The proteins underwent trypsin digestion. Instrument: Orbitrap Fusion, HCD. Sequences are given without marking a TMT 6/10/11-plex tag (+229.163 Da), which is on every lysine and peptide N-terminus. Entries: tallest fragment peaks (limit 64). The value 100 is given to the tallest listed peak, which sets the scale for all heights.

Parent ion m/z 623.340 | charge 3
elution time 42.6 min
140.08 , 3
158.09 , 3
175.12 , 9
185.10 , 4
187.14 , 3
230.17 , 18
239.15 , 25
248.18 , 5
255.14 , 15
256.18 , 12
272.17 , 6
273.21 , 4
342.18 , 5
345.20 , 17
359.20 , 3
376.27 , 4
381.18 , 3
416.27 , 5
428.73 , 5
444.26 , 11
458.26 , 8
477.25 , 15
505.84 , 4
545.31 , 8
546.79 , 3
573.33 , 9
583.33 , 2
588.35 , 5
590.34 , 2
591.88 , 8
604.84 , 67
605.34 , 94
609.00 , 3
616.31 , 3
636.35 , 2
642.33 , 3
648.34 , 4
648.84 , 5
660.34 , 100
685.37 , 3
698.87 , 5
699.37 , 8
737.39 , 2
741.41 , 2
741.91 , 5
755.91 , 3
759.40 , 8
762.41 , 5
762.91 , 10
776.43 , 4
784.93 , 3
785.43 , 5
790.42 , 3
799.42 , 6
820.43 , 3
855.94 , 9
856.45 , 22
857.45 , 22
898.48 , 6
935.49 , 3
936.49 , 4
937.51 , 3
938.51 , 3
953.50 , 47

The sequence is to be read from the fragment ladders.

Converting the precursor at m/z 623.340 (3+) to neutral mass gives 1866.998 Da.

The y series goes from the C-terminus, and its starting value is water plus a proton (19.018):
y1 175.12: +156.10 = R
y2 272.17: +97.05 = P
y3 359.20: +87.03 = S
y5 573.33: +214.13 = a gap, perhaps L/I + T
y ion 856.45: +283.12 = a gap, perhaps P + W
y ion 953.50: +97.05 = P
Subtracting the last y ion from MH+: 914.51 = a gap (residues unknown)

For the b series, read from the N-terminus and start from a proton (1.007):
b1 345.20: +344.19 = D with the terminal +229.16
b2 444.26: +99.06 = V
b3 545.31: +101.05 = T
b4 660.34: +115.03 = D
b5 759.40: +99.06 = V

Joining the ladders at b 759.40 and y 953.50: 156.11 = R

Combined: DVTDVRP[283.12 Da][214.13 Da]SPR. These steps give only the mass of each gap.

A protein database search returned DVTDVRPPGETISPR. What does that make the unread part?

PGE accounts for the 283.12 gap (calc. 283.117).
TI accounts for the 214.13 gap (calc. 214.132).
Total: 1867.000 Da calculated, 1866.998 Da from the precursor.

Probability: 99%
Peak labels: 158.09 -> y1-NH3 | 175.12 -> y1 | 230.17 -> whole tag | 255.14 -> y2-NH3 | 256.18 -> int VR | 272.17 -> y2 | 342.18 -> y3-NH3 | 345.20 -> b1 | 359.20 -> y3 | 381.18 -> int PPGE | 416.27 -> a2 | 428.73 -> y8++ | 444.26 -> b2 | 458.26 -> b6++ | 477.25 -> y9++ | 545.31 -> b3 | 546.79 -> b8-NH3++ | 573.33 -> y5 | 604.84 -> y11++ | 605.34 -> y11++ isotope | 642.33 -> b4-H2O | 648.34 -> b10++ | 648.84 -> b10++ isotope | 660.34 -> b4 | 698.87 -> b11++ | 699.37 -> b11++ isotope | 759.40 -> b5 | 762.41 -> y14++ | 856.45 -> y8 | 857.45 -> y8 isotope | 898.48 -> b6-NH3 | 935.49 -> y9-H2O | 953.50 -> y9